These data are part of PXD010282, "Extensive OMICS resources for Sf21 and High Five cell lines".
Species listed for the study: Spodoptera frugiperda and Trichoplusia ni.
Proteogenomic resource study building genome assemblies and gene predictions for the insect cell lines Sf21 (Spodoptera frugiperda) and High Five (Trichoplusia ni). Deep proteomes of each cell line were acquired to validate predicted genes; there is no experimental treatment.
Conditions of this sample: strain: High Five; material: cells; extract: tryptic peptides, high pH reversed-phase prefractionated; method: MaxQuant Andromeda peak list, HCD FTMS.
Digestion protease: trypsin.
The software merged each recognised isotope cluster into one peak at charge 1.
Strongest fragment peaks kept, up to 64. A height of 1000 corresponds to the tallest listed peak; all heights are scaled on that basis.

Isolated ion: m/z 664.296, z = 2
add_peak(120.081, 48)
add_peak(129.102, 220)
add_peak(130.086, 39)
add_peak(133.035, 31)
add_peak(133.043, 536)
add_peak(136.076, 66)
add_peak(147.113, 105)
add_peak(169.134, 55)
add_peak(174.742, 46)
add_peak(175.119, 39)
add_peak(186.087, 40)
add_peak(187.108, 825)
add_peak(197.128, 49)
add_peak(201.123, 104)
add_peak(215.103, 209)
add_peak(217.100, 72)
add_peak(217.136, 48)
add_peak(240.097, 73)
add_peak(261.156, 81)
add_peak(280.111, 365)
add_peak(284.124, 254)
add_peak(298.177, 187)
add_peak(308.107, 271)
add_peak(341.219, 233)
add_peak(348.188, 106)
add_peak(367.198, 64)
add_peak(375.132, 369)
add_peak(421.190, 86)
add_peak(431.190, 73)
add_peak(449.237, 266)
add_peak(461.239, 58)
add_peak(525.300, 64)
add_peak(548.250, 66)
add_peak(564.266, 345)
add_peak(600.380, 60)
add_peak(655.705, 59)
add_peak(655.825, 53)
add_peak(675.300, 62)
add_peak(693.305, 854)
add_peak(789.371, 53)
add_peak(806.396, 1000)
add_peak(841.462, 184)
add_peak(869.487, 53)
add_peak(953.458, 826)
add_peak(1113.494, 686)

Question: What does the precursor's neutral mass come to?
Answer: 1326.577 Da [(m/z − 1.00728) × 2].

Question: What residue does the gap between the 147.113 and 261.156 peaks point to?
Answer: They sit 114.043 apart, and that matches asparagine (N) (residue mass 114.043).

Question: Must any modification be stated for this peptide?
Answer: Yes, list carbamidomethylation on C3.

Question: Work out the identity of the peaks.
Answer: y1 at 147.113, y2 at 261.156, y3 at 348.188, y4 at 449.237, y5 at 564.266, y6 at 693.305, y7 at 806.396, y8 at 953.458, y9 at 1113.494, b2 at 215.103, b3 at 375.132, y1-H2O at 129.102, y1-NH3 at 130.086, y6-H2O at 675.300, a2 at 187.108, int C(+57.02)F-CO at 280.111, int C(+57.02)F at 308.107, int C(+57.02)FI at 421.190, immonium F at 120.081, immonium C(cam) at 133.043

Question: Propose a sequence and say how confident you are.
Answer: DVC(+57.02)FIEDTSNK - high, 99%

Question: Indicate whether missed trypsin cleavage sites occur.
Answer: No, none.

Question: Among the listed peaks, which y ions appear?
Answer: y1, y2, y3, y4, y5, y6, y7, y8 and y9.

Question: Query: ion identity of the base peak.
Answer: Ion: y7. m/z: 806.396. Corresponds to the last 7 residues (IEDTSNK), charge 1+.